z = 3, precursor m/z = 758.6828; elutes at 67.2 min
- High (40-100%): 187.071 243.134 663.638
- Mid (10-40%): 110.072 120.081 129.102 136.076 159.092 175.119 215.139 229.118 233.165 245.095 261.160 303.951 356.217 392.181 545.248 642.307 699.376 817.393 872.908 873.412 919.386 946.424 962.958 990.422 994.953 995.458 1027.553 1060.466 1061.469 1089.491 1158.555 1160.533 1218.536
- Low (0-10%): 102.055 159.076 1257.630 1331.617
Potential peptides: {"GEVPM(+15.99)EGNLLEVAC(+57.02)HC(+57.02)SSLR": "99%"}
Modified residues: oxidation on M5, carbamidomethylation on C14 and carbamidomethylation on C16
Elemental formula: C92H152N28O33S3
Calculated mass: 2273.0239 Da
Precursor mass error: +1.2 ppm
Share of listed intensity explained: 49%
Measured neutral mass: 2273.027 Da
Order not shown by the fragments: G1-E2, E6-L9, C14-L19
Peak identities: 102.06 (immonium E), 110.07 (immonium H), 159.08 (a2), 175.12 (y1), 187.07 (b2), 356.22 (internal LLE), 545.25 (y9²⁺), 663.64 (y17³⁺), 872.91 (y15²⁺), 873.41 (y15²⁺ isotope), 919.39 (y7), 946.42 (y16²⁺), 962.96 (y17-CH4SO²⁺), 990.42 (y8), 994.95 (y17²⁺), 995.46 (y17²⁺ isotope), 1089.49 (y9), 1218.54 (y10), 1331.62 (y11)

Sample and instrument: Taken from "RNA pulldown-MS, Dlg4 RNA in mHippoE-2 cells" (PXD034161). The sample comes from Mus musculus. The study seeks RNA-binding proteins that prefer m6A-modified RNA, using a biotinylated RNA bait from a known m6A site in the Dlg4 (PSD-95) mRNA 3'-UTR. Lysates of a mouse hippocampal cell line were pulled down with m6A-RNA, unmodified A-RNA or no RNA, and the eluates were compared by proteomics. Conditions of this sample: strain: mHippoE-2; material: hippocampal cell line lysate; extract: RNA pulldown, streptavidin-agarose, biotin elution. Peptides were generated by digestion with trypsin. Instrument: Q Exactive HF.